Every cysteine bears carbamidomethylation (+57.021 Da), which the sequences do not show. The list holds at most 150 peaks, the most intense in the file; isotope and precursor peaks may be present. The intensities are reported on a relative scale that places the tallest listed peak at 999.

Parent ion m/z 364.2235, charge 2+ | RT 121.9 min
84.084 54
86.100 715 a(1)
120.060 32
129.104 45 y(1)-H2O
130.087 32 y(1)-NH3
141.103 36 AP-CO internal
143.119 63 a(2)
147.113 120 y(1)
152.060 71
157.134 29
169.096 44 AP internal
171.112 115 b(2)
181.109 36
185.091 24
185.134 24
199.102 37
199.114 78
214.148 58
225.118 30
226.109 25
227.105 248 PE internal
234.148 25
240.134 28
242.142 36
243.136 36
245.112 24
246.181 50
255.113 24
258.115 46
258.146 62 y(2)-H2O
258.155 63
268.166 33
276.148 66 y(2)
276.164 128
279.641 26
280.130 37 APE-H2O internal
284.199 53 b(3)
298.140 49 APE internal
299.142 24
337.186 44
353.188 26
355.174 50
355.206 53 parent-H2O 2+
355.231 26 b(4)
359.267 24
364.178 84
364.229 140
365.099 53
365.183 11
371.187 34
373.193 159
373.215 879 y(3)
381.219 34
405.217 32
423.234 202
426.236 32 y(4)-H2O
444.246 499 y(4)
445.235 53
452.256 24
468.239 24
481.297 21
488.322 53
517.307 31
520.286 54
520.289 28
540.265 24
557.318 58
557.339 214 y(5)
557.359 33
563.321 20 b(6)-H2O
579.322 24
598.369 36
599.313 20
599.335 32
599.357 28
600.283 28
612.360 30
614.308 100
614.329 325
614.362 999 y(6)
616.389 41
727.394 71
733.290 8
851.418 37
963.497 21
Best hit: LGIAPEK - very strong
Modified residues: none; Elemental formula: C33H58N8O10; Calculated mass: 726.4276 Da; Mass error: +6.7 ppm; Intensity explained: 58%; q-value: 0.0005; Observed mass: 726.432 Da

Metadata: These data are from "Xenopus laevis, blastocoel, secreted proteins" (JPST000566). organism=Xenopus laevis. The peptides come from proteins digested with trypsin.